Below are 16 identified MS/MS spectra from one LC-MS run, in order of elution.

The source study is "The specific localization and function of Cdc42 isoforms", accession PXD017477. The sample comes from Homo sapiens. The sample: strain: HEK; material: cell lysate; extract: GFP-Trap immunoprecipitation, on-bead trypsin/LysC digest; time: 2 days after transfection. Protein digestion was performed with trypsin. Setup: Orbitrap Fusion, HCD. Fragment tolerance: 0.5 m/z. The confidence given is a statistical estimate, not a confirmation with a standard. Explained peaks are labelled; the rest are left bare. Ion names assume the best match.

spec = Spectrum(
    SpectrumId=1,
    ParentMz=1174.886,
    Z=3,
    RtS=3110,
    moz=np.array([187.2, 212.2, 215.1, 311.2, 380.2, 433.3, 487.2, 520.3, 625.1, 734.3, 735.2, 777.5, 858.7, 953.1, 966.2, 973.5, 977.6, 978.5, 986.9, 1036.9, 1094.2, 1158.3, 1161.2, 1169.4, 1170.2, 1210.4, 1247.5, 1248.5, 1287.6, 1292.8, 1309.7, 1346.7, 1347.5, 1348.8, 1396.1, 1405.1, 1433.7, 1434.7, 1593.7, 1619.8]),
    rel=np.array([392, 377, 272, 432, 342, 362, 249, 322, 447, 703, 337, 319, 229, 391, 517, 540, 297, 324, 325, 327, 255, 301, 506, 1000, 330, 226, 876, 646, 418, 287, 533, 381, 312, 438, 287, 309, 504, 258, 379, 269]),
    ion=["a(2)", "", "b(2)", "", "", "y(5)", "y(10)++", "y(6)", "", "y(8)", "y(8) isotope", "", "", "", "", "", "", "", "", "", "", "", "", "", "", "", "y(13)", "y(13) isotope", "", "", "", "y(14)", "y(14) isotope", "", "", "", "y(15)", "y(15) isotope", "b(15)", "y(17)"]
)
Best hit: TLLEGEESRMSGECAPNVSVSVSTSHTTISGGGSR
P(correct): 0.90
From protein: Keratin, type II cytoskeletal 1 (KRT1, P04264); Position in protein: 484-518

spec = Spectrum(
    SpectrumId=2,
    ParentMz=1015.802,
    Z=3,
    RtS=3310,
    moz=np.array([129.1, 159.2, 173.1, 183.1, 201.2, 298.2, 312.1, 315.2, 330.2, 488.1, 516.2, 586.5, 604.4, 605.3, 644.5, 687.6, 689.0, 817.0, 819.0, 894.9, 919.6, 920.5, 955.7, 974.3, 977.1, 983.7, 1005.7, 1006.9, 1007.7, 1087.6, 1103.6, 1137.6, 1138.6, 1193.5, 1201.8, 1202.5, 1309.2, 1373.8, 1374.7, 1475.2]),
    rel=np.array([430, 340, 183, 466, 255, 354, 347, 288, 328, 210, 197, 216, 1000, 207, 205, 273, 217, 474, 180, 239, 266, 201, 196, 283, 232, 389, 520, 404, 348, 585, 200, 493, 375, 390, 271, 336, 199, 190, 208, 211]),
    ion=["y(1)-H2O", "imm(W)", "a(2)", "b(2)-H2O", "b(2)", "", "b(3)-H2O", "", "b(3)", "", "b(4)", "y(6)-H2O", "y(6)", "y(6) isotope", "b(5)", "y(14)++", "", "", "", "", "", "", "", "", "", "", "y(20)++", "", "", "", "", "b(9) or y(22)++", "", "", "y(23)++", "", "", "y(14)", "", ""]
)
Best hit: VTEWQQTYTYDSGIHSGANTCVPSVSSK
P(correct): 0.90
From protein: Junction plakoglobin (JUP, P14923); Position in protein: 13-40

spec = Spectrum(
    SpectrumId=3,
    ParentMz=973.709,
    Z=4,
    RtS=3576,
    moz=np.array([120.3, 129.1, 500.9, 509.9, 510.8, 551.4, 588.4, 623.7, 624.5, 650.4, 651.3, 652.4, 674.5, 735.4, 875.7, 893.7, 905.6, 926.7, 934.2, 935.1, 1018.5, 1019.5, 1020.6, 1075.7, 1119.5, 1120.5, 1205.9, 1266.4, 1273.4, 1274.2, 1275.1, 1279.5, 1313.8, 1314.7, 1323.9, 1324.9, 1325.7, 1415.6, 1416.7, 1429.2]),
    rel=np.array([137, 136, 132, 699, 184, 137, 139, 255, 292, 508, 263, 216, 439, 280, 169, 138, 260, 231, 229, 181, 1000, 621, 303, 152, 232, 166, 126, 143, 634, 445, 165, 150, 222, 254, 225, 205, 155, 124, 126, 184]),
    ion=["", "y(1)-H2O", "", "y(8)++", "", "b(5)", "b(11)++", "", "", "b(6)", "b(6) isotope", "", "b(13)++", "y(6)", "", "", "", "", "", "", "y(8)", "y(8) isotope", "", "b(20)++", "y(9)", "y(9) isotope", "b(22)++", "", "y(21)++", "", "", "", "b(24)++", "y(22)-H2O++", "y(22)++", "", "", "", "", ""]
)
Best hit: KEHGVVPQADNATPSERFEGPYTDFTPWTTEEQK
P(correct): 0.90
Formula: C172H251N45O59; Bonds covered: 11 of 33; From protein: DnaJ homolog subfamily C member 2 (DNAJC2, Q99543); Position in protein: 527-560

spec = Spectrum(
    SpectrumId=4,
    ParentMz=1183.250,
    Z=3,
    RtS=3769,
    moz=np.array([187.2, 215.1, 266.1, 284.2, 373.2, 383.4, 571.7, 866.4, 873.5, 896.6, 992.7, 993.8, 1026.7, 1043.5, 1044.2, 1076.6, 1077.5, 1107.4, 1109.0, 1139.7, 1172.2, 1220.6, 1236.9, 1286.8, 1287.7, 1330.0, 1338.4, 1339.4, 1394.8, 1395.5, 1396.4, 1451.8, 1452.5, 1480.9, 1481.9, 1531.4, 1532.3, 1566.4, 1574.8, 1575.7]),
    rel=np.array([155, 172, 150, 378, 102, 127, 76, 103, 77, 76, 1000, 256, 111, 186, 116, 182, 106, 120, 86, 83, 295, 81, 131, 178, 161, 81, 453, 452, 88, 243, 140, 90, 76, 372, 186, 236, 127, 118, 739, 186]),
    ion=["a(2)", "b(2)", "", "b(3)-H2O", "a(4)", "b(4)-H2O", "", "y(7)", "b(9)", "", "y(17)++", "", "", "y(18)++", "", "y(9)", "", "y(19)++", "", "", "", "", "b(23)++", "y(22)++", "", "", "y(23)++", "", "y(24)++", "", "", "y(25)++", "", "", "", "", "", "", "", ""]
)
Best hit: ITSVSTGNLCTEEQTPPPRPEAYPIPTQTYTR
P(correct): 0.90
From protein: Afadin (AFDN, P55196); Position in protein: 1197-1228

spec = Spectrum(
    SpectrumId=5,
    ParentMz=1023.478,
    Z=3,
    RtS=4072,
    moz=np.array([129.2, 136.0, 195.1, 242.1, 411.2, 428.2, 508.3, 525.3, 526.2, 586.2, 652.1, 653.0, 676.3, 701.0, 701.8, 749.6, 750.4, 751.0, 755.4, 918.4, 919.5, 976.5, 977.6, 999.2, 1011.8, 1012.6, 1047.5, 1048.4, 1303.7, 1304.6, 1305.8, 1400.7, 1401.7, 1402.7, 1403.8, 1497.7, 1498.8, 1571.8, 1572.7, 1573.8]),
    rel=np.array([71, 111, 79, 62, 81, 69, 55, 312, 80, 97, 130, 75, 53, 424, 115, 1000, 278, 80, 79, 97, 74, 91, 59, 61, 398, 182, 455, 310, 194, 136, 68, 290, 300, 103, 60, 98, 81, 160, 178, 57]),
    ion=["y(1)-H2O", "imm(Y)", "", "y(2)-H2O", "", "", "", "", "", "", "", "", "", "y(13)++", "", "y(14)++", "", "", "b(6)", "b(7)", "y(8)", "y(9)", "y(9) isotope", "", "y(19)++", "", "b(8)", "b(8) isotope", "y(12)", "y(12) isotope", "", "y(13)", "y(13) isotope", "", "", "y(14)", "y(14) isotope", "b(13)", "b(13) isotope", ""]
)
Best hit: KNDFYSYEPPSENPPPETGESVCLQLK
P(correct): 0.90
From protein: Programmed cell death protein 2 (PDCD2, Q16342); Position in protein: 103-129

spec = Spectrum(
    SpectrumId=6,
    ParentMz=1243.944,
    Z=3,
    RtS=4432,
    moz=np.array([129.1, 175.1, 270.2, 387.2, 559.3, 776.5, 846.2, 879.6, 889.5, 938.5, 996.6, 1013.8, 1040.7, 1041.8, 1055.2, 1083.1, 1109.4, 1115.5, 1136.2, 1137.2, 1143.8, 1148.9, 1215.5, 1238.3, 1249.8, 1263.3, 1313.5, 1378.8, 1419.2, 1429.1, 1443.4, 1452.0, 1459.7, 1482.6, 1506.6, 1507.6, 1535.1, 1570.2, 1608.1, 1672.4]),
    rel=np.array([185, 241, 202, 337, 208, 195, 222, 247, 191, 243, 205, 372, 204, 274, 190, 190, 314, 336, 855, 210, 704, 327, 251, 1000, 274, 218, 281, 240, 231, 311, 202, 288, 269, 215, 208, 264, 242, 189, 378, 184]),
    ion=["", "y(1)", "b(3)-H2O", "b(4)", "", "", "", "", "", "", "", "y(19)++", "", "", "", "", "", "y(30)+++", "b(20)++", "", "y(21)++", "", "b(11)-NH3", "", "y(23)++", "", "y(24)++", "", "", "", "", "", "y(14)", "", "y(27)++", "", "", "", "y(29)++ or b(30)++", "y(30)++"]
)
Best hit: SSLVESDKEEQPDFLPRPTDGAASELSSIQNLNR
P(correct): 0.90
Formula: C157H253N45O60; Bonds covered: 8 of 33; From protein: Midasin (MDN1, Q9NU22); Position in protein: 3987-4020

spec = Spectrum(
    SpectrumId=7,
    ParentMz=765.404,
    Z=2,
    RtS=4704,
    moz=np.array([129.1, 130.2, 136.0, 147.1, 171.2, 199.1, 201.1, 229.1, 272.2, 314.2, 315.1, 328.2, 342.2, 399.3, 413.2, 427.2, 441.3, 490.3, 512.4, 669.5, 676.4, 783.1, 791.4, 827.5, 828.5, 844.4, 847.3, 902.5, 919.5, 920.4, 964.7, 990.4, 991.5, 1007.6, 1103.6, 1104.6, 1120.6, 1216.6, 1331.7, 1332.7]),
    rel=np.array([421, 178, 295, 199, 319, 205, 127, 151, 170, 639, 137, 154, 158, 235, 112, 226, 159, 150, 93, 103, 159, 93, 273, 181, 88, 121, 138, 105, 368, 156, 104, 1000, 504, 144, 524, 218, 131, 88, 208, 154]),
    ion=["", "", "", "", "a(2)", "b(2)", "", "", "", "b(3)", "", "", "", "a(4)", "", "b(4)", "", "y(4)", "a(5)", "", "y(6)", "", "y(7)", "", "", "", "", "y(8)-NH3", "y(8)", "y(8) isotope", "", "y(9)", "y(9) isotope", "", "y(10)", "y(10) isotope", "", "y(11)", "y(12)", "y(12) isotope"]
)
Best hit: VVDLLAQDADIVCR
P(correct): 0.90
From protein: Adenylosuccinate synthetase isozyme 2 (ADSS2, P30520); Position in protein: 46-59

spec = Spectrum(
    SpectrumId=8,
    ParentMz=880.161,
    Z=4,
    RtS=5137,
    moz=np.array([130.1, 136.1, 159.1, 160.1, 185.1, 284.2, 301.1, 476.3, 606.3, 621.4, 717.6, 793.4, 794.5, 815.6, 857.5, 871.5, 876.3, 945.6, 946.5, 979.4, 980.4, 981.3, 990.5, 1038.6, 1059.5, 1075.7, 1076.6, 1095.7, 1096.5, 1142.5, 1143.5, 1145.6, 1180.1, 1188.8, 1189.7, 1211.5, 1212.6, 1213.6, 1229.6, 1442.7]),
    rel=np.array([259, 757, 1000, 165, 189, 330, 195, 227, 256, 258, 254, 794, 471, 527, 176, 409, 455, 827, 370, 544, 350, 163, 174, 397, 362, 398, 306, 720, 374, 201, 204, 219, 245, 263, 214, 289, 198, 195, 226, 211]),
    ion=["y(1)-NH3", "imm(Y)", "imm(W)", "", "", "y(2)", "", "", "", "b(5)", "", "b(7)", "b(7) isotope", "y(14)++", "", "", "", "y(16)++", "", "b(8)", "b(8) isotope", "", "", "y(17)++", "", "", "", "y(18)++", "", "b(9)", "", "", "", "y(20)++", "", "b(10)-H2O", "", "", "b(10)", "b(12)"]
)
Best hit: RSTYLGDWYSVNWMEDSDVEDLTKETLHK
P(correct): 0.90
Formula: C155H229N39O53S; Bonds covered: 10 of 28; From protein: Legumain (LGMN, Q99538); Position in protein: 225-253

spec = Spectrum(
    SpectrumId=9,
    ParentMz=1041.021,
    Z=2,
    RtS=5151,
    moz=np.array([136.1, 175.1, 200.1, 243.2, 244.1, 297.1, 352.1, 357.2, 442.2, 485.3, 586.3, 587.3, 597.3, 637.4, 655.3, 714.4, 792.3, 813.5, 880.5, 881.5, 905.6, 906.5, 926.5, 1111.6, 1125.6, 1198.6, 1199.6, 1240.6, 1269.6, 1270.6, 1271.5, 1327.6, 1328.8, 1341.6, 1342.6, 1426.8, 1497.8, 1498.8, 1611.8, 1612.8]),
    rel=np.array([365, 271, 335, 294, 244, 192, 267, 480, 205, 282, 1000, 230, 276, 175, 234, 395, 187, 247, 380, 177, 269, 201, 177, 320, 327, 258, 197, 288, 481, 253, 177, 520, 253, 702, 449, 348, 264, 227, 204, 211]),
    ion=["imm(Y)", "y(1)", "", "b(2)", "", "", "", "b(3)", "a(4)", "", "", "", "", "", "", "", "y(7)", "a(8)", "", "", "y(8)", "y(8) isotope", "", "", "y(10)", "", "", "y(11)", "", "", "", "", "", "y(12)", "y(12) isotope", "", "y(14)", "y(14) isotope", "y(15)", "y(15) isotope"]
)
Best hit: LENINGVTDGYLNSLCTVR
P(correct): 0.90
From protein: Desmoplakin (DSP, P15924); Position in protein: 753-771

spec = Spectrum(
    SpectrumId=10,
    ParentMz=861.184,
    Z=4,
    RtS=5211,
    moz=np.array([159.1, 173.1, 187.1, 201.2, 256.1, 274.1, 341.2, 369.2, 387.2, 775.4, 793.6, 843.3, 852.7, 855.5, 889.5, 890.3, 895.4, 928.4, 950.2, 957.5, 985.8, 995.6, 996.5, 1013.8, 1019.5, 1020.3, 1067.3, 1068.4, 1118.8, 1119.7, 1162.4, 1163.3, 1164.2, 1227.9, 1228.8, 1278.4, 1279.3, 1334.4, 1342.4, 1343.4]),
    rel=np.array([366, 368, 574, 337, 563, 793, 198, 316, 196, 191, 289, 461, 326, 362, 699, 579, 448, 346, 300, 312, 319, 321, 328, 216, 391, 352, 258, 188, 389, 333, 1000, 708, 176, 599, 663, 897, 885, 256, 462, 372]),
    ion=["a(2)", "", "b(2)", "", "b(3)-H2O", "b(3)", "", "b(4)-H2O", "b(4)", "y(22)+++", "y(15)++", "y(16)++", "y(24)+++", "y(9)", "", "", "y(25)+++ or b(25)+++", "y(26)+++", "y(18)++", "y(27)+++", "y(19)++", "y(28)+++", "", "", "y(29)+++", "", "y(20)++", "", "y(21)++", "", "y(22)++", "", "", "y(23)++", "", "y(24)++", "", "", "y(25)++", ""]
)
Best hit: GESLADSVQTMSCYADVVVLRHPQPGAVELAAK
P(correct): 0.90
From protein: Multifunctional protein CAD (CAD, P27708); Position in protein: 2004-2036

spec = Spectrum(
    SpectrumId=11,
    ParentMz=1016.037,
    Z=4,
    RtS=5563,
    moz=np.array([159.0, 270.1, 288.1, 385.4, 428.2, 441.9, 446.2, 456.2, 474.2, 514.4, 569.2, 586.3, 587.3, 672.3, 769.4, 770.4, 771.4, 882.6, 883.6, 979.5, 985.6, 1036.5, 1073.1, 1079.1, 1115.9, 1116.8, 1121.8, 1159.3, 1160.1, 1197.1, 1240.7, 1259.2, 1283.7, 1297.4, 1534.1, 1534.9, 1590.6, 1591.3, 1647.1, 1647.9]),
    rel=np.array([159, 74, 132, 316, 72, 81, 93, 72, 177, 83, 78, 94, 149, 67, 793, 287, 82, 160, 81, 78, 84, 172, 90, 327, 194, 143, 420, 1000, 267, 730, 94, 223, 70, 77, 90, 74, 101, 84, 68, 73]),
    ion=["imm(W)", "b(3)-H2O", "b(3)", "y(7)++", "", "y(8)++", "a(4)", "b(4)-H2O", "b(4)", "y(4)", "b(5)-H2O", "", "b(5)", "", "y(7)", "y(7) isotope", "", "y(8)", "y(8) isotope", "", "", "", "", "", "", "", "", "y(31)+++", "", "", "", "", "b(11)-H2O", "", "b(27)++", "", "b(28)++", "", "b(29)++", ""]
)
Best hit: ESAWILQQEDTDRPSISSNRPWGLVSLLLPSAPNRK
P(correct): 0.90
Formula: C179H286N52O56; Bonds covered: 7 of 35; From protein: Poly(A) RNA polymerase, mitochondrial (MTPAP, Q9NVV4); Position in protein: 504-539

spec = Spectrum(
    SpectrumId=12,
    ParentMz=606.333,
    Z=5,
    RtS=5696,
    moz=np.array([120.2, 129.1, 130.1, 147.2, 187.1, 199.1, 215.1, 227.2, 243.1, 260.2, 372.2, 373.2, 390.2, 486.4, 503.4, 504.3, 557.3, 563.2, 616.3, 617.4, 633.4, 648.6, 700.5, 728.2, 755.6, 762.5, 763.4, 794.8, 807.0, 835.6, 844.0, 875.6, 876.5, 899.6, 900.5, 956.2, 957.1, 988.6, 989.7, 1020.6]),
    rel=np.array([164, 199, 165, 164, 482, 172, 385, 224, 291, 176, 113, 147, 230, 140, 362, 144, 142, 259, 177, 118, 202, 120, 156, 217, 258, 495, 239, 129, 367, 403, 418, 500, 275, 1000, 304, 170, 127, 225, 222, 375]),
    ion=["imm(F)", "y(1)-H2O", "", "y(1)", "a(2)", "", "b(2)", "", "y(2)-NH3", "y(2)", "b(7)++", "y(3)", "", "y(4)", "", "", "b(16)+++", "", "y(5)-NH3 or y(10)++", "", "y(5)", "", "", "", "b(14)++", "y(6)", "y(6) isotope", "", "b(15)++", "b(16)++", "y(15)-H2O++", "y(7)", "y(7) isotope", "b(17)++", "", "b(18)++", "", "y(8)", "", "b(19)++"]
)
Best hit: TLEGGRKPLHYAADCGQLEILEFLLLK
P(correct): 0.90
From protein: Myotrophin (MTPN, P58546); Position in protein: 31-57

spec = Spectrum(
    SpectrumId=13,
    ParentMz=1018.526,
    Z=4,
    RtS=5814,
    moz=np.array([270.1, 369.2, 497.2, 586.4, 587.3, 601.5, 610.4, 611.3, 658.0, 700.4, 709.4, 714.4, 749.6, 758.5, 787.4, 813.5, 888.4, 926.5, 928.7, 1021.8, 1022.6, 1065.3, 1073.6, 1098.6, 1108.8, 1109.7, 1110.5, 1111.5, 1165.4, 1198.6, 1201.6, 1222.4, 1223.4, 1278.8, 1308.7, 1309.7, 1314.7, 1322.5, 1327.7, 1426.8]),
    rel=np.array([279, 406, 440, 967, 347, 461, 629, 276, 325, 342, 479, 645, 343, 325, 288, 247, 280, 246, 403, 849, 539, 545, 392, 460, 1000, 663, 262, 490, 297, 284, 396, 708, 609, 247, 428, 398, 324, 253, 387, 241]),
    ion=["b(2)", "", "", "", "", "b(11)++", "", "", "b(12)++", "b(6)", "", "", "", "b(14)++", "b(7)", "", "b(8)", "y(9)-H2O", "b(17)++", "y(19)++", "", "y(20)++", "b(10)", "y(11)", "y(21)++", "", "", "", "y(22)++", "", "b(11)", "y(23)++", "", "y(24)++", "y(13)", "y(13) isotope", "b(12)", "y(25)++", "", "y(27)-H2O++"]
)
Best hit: RLETEASTGQQLNSLNLSSPFDLNFPLPGEKGPACLVK
P(correct): 0.90
From protein: Mini-chromosome maintenance complex-binding protein (MCMBP, Q9BTE3); Position in protein: 205-242

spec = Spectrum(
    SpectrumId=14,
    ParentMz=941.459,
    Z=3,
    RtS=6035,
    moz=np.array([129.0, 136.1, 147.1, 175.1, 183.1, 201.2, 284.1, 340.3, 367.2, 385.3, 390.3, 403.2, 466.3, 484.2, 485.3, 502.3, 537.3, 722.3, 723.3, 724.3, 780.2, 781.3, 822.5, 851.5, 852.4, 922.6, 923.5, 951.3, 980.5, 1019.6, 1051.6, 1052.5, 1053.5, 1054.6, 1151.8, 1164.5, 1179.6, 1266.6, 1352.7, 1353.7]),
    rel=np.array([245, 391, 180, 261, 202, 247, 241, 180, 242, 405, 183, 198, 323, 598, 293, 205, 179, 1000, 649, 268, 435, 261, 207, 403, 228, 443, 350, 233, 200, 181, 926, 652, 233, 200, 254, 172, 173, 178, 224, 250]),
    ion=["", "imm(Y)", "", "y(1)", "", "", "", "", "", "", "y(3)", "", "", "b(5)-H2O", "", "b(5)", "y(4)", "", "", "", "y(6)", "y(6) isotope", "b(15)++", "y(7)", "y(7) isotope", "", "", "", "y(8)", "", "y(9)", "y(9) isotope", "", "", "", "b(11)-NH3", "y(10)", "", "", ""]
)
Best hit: IFLAGKDGCLYEVAYQAEAGWFSQR
P(correct): 0.90
From protein: Nuclear pore complex protein Nup155 (NUP155, O75694); Position in protein: 226-250

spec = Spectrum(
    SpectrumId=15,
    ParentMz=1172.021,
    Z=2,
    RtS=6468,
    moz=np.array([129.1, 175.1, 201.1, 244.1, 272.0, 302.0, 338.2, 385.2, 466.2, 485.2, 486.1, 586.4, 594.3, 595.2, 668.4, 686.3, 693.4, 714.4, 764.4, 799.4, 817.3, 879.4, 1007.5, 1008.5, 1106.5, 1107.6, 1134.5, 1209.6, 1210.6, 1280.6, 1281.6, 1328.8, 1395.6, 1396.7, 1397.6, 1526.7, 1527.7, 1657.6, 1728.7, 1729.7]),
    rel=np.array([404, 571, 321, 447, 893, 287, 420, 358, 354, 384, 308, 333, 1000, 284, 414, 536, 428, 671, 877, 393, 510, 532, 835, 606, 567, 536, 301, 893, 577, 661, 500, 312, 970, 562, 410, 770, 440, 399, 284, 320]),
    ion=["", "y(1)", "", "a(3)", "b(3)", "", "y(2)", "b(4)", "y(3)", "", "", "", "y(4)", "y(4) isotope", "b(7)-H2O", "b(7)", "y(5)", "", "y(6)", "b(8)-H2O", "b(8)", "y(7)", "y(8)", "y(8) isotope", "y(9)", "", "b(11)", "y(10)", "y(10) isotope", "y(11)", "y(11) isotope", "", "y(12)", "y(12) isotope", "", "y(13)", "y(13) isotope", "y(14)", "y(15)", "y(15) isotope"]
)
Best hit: DGVLTEAMMDACVQDAVQQYR
P(correct): 0.90
From protein: ATPase family AAA domain-containing protein 3B (ATAD3B, Q5T9A4); Position in protein: 546-566

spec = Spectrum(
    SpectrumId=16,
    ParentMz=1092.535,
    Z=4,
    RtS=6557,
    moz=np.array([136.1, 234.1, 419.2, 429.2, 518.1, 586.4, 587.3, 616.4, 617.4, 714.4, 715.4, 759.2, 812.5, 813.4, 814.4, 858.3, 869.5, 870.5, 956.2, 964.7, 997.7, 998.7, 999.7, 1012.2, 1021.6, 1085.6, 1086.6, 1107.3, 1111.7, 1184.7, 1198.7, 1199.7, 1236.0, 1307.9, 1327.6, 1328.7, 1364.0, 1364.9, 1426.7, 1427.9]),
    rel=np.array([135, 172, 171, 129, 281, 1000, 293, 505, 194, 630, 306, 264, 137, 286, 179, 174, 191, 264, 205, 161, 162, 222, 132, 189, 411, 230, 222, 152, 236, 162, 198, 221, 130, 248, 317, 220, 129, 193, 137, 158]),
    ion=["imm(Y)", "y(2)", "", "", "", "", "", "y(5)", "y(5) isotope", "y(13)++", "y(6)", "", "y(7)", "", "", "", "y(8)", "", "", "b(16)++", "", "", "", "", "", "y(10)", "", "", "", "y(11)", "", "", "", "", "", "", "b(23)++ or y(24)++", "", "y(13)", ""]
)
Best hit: KPYNPILGEIFQCHWTLPNDTEENTELVSEGPVPWVSK
P(correct): 0.90
From protein: Oxysterol-binding protein-related protein 9 (OSBPL9, Q96SU4); Position in protein: 452-489